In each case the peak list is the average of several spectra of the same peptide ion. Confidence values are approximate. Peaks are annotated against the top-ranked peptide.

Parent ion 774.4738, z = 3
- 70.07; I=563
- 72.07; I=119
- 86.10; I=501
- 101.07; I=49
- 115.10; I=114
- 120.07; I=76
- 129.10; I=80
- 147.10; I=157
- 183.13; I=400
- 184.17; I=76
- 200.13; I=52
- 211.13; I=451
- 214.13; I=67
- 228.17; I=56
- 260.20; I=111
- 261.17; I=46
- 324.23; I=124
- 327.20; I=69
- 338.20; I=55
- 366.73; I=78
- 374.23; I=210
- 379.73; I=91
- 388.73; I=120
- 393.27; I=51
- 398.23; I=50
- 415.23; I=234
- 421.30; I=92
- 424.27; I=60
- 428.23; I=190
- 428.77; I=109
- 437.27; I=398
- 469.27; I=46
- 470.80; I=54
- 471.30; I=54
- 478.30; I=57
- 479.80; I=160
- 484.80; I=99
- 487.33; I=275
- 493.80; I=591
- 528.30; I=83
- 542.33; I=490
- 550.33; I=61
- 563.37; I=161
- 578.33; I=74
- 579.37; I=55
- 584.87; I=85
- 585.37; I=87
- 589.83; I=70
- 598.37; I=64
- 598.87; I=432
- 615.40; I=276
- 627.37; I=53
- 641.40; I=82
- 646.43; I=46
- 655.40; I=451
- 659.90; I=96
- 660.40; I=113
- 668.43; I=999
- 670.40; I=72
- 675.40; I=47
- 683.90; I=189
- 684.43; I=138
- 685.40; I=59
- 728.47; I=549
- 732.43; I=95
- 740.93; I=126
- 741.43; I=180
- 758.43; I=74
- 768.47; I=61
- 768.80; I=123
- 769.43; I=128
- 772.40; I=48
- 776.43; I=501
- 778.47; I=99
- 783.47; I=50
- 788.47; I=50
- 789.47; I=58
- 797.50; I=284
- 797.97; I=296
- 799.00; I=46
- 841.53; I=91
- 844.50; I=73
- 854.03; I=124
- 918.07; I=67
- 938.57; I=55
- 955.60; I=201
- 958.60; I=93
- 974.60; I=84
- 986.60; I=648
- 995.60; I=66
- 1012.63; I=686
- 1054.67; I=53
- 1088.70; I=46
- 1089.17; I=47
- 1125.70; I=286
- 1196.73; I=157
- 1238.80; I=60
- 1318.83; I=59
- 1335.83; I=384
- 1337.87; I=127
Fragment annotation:
- y2 +LK, 260.20
- y3 +N, 374.23
- y4 +L, 487.33
- y5 +Q, 615.40
- y6 +L, 728.47
- y7 +L, 841.53
- y7++, 421.30
- y8 +N, 955.60
- y8++, 478.30
- y9 +G, 1012.63
- y10 +I, 1125.70
- y10++, 563.37
- y11 +I, 1238.80
- y12 +P, 1335.83
- y12++, 668.43
- y20++, 1054.67
- b2 +GR, 214.13
- b4 +LP, 424.27
- b5++ +P, 261.17
- b6 +G, 578.33
- b7 +P, 675.40
- b7++, 338.20
- b8 +T, 776.43
- b8++, 388.73
- b9++ +P, 437.27
- b10 +L, 986.60
- b10++, 493.80
- b11++ +P, 542.33
- b12 +I, 1196.73
- b12++, 598.87
- b13++ +I, 655.40
- b14++ +G, 683.90
- b15++ +N, 740.93
- b16++ +L, 797.50
- b17++ +L, 854.03
- b18++ +Q, 918.07
- b19++ +L, 974.60
- y5-NH3, 598.37
- y8-NH3, 938.57
- y9-NH3, 995.60
- y12-NH3, 1318.83
- y12-NH3++, 659.90
- b8-H2O, 758.43
- b8-H2O++, 379.73
- b9-H2O++, 428.23
- b10-H2O++, 484.80
- b12-H2O++, 589.83
- b15-NH3++, 732.43
- b16-H2O++, 788.47
- a10, 958.60
- prec-H2O+++, 768.47
- prec-NH3+++, 768.80
- int LPI, 324.23
- Imm-P, 70.07
- Imm-L/I, 86.10
- y12-NH3++ 13C, 660.40
- b15++ 13C, 741.43
Sequences that fit:
1. GRLPPGPTPLPIIGNLLQLNLK - firm
Mods: none; Formula: C108H185N29O27; Backbone bonds with an ion: 18 of 21; Protein: Cytochrome P450 2C23 (Cyp2c23, P24470); Location: 31-52; Organism: Rattus norvegicus; Residues whose order the peaks leave open: G1-R2, L3-P4, L21-K22

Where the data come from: The origin of the sample is Rattus norvegicus. Fragmentation: CID.